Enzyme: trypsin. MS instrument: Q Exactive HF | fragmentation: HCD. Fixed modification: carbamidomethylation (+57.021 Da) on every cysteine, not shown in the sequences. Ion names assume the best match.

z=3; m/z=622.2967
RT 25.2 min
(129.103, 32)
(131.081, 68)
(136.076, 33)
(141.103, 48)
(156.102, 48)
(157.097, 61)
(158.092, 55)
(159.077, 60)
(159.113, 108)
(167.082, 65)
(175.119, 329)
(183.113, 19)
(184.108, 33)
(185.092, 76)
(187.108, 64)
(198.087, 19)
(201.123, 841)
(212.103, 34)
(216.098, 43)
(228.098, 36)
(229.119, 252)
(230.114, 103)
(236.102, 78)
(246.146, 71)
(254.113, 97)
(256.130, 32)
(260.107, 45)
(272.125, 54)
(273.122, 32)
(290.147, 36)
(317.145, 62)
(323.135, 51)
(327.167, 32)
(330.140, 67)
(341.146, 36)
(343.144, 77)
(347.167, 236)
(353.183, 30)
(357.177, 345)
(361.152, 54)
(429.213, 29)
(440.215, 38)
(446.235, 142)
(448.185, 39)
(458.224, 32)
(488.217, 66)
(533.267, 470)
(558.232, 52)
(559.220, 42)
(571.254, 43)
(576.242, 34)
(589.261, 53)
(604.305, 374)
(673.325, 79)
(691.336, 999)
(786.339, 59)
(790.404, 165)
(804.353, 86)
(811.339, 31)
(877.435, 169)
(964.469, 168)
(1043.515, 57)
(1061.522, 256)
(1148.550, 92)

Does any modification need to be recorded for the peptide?
Nope.

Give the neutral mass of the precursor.
A neutral mass of 1863.868 Da follows from (m/z − 1.00728) × 3.

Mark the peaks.
691.34 is y7; 201.12 is a2; 533.27 is y5; 604.31 is y6; 357.18 is b3; 175.12 is y1; 1061.52 is y11; 229.12 is b2; 347.17 is y3; 877.44 is y9; 964.47 is y10; 790.40 is y8; 446.24 is y4; 159.11 is internal SV-CO; 230.11 is internal TQ; 254.11 is internal SPS-H2O; 1148.55 is y12; 804.35 is b7; 673.33 is y7-H2O; 343.14 is internal QMT-H2O; 185.09 is internal SP; 131.08 is internal SA-CO; 330.14 is y3-NH3; 488.22 is b4; 167.08 is internal SP-H2O; 187.11 is internal SV; 317.15 is internal TQS; 157.10 is internal VG; 159.08 is internal SA; 786.34 is b7-H2O; 1043.52 is y11-H2O; 158.09 is y1-NH3; 361.15 is internal QMT; 272.13 is internal SPS; 589.26 is b5; 260.11 is internal QM; 571.25 is b5-H2O; 216.10 is internal QS; 448.19 is internal MTQS; 290.15 is y2; 212.10 is internal TQ-H2O; 458.22 is internal PSSVS; 273.12 is y2-NH3; 129.10 is internal VG-CO; 429.21 is y4-NH3; 198.09 is internal QS-H2O

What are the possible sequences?
DIQMTQSPSSVSASVGDR
Reliability: 99%

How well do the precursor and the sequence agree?
Expected m/z 622.2950; deviation +2.7 ppm.